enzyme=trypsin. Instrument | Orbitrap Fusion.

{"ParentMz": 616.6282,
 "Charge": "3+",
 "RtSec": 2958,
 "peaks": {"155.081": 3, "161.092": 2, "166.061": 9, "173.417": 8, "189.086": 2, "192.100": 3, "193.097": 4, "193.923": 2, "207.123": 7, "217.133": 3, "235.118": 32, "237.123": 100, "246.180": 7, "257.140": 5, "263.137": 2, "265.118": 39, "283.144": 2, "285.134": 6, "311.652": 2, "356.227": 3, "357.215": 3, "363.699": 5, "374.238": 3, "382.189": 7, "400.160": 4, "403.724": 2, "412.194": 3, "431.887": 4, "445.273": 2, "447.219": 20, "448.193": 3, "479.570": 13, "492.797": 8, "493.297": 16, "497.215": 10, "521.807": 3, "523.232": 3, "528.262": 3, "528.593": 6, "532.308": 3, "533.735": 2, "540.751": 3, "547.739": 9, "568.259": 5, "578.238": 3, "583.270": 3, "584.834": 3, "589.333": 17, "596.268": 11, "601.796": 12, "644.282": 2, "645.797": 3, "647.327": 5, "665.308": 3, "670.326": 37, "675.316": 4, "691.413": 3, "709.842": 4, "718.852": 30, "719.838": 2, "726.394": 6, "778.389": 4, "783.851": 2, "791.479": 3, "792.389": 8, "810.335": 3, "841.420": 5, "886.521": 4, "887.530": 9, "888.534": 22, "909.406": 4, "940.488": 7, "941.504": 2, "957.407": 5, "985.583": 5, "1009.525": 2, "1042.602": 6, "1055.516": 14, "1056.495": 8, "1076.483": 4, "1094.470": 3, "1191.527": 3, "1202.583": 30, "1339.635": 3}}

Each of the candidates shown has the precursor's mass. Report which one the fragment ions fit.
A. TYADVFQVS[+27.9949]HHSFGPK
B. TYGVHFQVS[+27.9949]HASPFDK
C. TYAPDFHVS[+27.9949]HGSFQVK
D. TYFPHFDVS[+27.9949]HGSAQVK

Answer D: TYFPHFDVS[+27.9949]HGSAQVK.

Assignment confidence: 0.90
Fragment annotation: 237.12 a(2)+ | 265.12 b(2)+ | 670.33 y(12)++ | 235.12 internal PH | 718.85 y(13)++ | 1202.58 y(11)+ | 589.33 y(6)+ | 1055.52 y(10)+ | 479.57 y(13)+++ | 601.80 y(11)++ | 497.22 internal PHFD | 792.39 y(14)++ | 207.12 internal PH-CO | 382.19 internal FPH | 246.18 y(2)+ | 940.49 y(9)+ | 285.13 internal HF | 528.59 y(14)+++ | 726.39 y(7)+ | 841.42 y(8)+ | 257.14 internal HF-CO | 363.70 y(7)++ | 709.84 y(13)-H2O++ | 357.22 y(3)-NH3+ | 532.31 y(5)+ | 1339.64 y(12)+ | 374.24 y(3)+ | 528.26 y(10)++ | 412.19 b(3)+ | 445.27 y(4)+